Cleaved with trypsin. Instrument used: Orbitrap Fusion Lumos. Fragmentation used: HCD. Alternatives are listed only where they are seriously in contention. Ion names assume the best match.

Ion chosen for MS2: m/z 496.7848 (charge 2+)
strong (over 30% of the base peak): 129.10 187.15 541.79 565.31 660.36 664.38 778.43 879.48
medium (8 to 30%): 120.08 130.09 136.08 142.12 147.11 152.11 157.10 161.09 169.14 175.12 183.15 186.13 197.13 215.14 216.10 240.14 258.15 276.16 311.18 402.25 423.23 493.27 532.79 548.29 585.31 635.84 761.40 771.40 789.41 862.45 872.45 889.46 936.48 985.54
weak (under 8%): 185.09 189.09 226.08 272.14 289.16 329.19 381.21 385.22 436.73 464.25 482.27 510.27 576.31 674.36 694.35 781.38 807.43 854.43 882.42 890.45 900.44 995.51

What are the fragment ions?
y1 (175.12), y2 (289.16), y3 (402.25), y4 (565.31), y5 (664.38), y6 (778.43), y7 (879.48), b2 (215.14), b3 (329.19), y2-NH3 (272.14), y3-NH3 (385.22), y4-NH3 (548.29), y6-NH3 (761.40), y7-NH3 (862.45), b2-H2O (197.13), b3-H2O (311.18), a2 (187.15), internal TN (216.10), immonium Y (136.08)

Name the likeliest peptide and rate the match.
- LTNVYLNR - almost certain